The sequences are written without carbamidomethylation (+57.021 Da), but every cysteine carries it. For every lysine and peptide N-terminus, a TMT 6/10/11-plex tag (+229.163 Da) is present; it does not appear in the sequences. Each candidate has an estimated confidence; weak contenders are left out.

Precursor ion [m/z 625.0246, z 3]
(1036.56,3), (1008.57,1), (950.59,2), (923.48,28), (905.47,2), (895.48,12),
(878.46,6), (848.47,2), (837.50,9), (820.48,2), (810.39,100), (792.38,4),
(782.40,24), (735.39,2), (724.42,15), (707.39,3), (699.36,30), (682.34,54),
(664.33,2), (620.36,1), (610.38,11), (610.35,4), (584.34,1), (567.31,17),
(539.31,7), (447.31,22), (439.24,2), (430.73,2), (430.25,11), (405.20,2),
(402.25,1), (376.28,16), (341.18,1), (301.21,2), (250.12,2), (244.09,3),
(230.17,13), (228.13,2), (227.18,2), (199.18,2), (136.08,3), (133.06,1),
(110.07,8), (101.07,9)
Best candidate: AEHDQLLLNYAK [very high]
Mods: only the fixed ones; Chemical formula: C79[13C]8H139N19[15N]2O24; Monoisotopic mass: 1872.0511 Da; Precursor error: +0.5 ppm; Backbone bonds with an ion: 11 of 11; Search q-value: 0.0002; Species: Homo sapiens; Measured neutral mass: 1872.052 Da; Residues the ladder does not order: none
Matched peaks:
(1036.56,3) (b7), (1008.57,1) (a7), (950.59,2) (y6), (923.48,28) (b6), (905.47,2) (b6-H2O), (895.48,12) (a6),
(878.46,6) (unknown), (848.47,2) (unknown), (837.50,9) (y5), (820.48,2) (y5-NH3), (810.39,100) (b5), (792.38,4) (b5-H2O),
(782.40,24) (a5), (735.39,2) (unknown), (724.42,15) (y4), (707.39,3) (y4-NH3), (699.36,30) (unknown), (682.34,54) (b4),
(664.33,2) (b4-H2O), (620.36,1) (unknown), (610.38,11) (y3), (610.35,4) (unknown), (584.34,1) (unknown), (567.31,17) (b3),
(539.31,7) (a3), (447.31,22) (y2), (439.24,2) (unknown), (430.73,2) (unknown), (430.25,11) (b2), (405.20,2) (unknown),
(402.25,1) (a2), (376.28,16) (y1), (341.18,1) (unknown), (301.21,2) (b1), (250.12,2) (unknown), (244.09,3) (int(DQ)),
(230.17,13) (tag ion), (228.13,2) (int(LN)), (227.18,2) (int(LL)), (199.18,2) (int(LL-CO)), (136.08,3) (immonium Y), (133.06,1) (unknown),
(110.07,8) (immonium H), (101.07,9) (immonium Q)

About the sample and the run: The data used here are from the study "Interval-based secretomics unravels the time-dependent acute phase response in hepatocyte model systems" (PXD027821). The biological source of the sample is Homo sapiens. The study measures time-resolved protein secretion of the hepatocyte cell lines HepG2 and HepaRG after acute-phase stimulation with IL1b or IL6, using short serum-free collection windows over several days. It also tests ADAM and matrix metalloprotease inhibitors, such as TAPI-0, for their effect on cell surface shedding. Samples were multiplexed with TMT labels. The sample: material: secretome (cell culture supernatant). The enzyme used for digestion was trypsin. Data acquired on Q Exactive.